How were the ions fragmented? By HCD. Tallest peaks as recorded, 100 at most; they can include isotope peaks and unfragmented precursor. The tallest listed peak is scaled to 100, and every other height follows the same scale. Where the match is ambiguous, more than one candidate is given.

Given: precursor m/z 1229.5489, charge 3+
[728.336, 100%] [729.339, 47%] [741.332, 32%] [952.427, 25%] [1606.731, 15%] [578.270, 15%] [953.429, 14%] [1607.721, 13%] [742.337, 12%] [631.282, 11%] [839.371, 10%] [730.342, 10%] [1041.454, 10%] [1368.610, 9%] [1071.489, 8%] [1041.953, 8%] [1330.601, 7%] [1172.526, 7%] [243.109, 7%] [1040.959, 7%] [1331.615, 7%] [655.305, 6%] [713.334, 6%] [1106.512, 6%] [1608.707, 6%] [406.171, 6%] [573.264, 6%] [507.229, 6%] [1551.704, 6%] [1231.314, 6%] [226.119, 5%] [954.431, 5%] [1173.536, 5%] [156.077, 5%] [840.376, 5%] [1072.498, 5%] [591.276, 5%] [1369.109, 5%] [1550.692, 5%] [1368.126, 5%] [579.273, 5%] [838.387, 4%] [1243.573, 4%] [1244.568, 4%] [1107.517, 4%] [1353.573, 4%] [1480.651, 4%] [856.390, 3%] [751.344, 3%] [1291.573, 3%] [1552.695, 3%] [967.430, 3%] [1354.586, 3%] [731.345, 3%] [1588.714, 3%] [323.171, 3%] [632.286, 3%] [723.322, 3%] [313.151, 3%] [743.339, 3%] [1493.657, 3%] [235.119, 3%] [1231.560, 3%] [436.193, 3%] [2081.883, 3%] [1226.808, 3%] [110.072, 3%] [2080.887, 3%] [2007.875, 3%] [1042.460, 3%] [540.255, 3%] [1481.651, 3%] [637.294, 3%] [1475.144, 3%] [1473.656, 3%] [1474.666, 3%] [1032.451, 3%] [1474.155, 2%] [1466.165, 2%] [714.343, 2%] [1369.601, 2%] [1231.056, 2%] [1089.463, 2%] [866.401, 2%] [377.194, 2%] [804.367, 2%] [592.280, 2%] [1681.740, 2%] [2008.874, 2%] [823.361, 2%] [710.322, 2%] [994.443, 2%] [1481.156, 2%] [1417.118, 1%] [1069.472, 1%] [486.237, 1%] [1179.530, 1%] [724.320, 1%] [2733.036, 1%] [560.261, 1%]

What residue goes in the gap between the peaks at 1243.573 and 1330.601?
A gap of 87.028 fits serine (S), residue mass 87.032.

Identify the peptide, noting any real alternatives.
SNPHAAYPNPGPSTSQPQSSMGYSATSQQPPQYSH 0.99

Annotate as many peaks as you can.
110.072 = imm H; 156.077 = y1; 226.119 = int QP; 235.119 = int PH; 243.109 = y2; 313.151 = int SQP; 323.171 = int QPP; 377.194 = int PHAA; 406.171 = y3; 436.193 = b4; 486.237 = int PPQY; 507.229 = b5; 540.255 = int PHAAY; 560.261 = b6-H2O; 573.264 = int PPQYS; 578.270 = b6; 579.273 = b6 M+1; 631.282 = y5; 632.286 = y5 M+1; 637.294 = b13-NH3 2+; 710.322 = y6-H2O; 713.334 = a7; 714.343 = a7 M+1; 723.322 = b7-H2O; 724.320 = b7-H2O M+1; 728.336 = y6; 729.339 = y6 M+1; 730.342 = y6 M+2; 731.345 = y6 M+3; 741.332 = b7; 742.337 = b7 M+1; 743.339 = b7 M+2; 838.387 = b8; 839.371 = y7-NH3; 840.376 = y7-NH3 M+1; 856.390 = y7; 952.427 = b9; 953.429 = b9 M+1; 954.431 = b9 M+2; 967.430 = y8-NH3; 994.443 = b20-H2O 2+; 1032.451 = b10-NH3; 1040.959 = y19 2+; 1041.454 = y19 2+ M+1; 1041.953 = y19 2+ M+2; 1042.460 = y19 2+ M+3; 1071.489 = y9; 1072.498 = y9 M+1; 1089.463 = b11-NH3; 1106.512 = b11; 1107.517 = b11 M+1; 1172.526 = y10; 1173.536 = y10 M+1; 1243.573 = y11; 1244.568 = y11 M+1; 1330.601 = y12; 1331.615 = y12 M+1; 1368.126 = y26 2+; 1473.656 = y28 2+; 1474.155 = y28 2+ M+1; 1474.666 = y28 2+ M+2; 1493.657 = y13; 1550.692 = y14; 1551.704 = y14 M+1; 1552.695 = y14 M+2; 1588.714 = b16-H2O; 1606.731 = b16; 1607.721 = b16 M+1; 1681.740 = y15; 2080.887 = y19; 2081.883 = y19 M+1

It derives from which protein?
Cyclin-dependent kinase 8 (CDK8, P49336), residues 425 to 459.

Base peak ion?
The peak at m/z 728.336 is y6: the last 6 residues (PPQYSH), charge 1+.

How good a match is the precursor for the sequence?
Against the calculated m/z of 1229.5449, the error is +3.3 ppm.